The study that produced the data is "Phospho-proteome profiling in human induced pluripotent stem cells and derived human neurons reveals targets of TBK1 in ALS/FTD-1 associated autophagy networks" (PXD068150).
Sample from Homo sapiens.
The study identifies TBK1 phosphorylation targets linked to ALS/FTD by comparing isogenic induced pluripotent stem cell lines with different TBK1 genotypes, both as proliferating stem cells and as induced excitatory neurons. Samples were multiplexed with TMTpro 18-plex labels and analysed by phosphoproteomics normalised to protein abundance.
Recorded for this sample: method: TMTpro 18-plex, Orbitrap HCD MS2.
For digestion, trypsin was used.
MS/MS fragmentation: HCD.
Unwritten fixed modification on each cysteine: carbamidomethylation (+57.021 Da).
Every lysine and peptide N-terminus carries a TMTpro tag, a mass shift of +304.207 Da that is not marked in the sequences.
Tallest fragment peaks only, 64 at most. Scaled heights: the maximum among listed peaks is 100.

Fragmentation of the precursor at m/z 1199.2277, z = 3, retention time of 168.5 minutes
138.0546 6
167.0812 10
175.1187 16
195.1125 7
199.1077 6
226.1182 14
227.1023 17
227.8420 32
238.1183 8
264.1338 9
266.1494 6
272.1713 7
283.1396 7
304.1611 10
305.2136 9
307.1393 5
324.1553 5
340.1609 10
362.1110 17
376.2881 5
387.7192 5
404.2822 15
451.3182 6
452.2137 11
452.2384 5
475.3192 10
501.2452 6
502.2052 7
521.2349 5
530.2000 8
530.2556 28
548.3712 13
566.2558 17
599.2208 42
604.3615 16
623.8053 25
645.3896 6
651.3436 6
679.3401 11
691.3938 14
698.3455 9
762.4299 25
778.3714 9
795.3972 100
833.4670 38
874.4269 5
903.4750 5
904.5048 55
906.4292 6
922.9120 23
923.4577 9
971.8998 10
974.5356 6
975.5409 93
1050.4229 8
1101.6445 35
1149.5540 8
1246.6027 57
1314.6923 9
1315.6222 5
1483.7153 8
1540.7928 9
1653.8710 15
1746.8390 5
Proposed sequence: VAESAAAAPQGGPELPPS[+79.9663]PAS[+79.9663]PPEQPPAPEER (prob. 99%)
PTMs: phosphorylation on S18 and phosphorylation on S21; Monoisotopic mass: 3594.6605 Da; Precursor mass error: +0.2 ppm; Matched intensity: 75%; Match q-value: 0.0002
Peaks accounted for:
* 175.1187 = y1
* 195.1125 = internal-PP
* 199.1077 = internal-PE-CO
* 226.1182 = internal-PQ
* 227.1023 = internal-PE
* 266.1494 = internal-PPA
* 283.1396 = internal-PQG
* 304.1611 = y2
* 305.2136 = whole tag
* 324.1553 = internal-PPE
* 340.1609 = internal-PQGG
* 362.1110 = internal-PPS[+79.9663]
* 376.2881 = a1
* 404.2822 = b1
* 452.2137 = internal-PPEQ
* 475.3192 = b2
* 530.2000 = internal-PPS[+79.9663]PA
* 530.2556 = y4
* 566.2558 = internal-PQGGPE
* 604.3615 = b3
* 623.8053 = y11^2
* 691.3938 = b4
* 698.3455 = y6
* 762.4299 = b5
* 778.3714 = y7-NH3
* 795.3972 = y7
* 833.4670 = b6
* 904.5048 = b7
* 906.4292 = y8-NH3
* 922.9120 = y17-H3PO4^2
* 923.4577 = y8
* 971.8998 = y17^2
* 975.5409 = b8
* 1149.5540 = y10
* 1246.6027 = y11
* 1314.6923 = b12
* 1315.6222 = y12-H3PO4
* 1483.7153 = y14-H3PO4
* 1540.7928 = b14
* 1653.8710 = b15